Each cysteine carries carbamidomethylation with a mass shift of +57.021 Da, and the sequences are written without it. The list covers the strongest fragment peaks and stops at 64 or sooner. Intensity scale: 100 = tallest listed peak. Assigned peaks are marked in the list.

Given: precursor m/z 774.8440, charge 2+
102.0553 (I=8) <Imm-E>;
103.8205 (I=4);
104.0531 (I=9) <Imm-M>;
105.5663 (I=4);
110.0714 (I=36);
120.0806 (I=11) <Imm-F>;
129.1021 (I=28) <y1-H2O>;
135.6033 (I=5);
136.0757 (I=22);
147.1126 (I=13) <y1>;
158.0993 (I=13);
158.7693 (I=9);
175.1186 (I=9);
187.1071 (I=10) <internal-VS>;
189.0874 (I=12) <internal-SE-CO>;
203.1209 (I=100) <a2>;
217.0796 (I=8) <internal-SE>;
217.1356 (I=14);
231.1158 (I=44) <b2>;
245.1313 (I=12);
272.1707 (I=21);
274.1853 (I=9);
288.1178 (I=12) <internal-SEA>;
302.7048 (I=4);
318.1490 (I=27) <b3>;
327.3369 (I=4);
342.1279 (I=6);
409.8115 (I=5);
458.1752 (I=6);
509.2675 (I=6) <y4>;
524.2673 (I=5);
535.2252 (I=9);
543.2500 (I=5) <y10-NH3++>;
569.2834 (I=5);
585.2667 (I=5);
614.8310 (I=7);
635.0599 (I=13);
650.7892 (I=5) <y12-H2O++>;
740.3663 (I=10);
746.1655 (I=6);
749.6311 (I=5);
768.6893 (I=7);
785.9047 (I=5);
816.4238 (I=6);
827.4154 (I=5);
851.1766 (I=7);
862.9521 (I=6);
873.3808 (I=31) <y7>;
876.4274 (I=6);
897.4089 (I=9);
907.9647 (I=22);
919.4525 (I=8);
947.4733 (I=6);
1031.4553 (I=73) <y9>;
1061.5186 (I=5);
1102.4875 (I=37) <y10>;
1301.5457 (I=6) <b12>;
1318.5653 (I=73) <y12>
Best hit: MVSEAGTGFCFNTK
Assignment confidence: very high, 99%
Theoretical neutral mass: 1547.6749 Da
Cleavages seen: 8 of 13
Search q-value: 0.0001
Protein: Large ribosomal subunit protein bL33m (MRPL33, O75394)
Organism: Homo sapiens
Observed mass: 1547.673 Da

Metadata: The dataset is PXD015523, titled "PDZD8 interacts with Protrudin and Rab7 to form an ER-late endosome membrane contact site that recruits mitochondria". Source organism: Homo sapiens. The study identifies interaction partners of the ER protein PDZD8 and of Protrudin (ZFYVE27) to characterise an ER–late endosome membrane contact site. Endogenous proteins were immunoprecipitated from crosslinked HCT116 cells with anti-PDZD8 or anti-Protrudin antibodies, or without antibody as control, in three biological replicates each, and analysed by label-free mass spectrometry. DSP-crosslinked HCT116 lysates; antibody pull-down on protein G magnetic beads, on-column trypsin digestion, C18 StageTips; 50 cm PepMap column, 140 min gradient, Q Exactive Plus, data-dependent top-10 HCD; MaxQuant/Andromeda peak lists. Conditions of this sample: strain: HCT116; material: cells; treatment: DSP crosslinking; extract: immunoprecipitation, on-bead tryptic digest. Protease: trypsin. Measured on Q Exactive Plus. Fragment m/z values are singly charged equivalents where a charge could be assigned, and as recorded otherwise.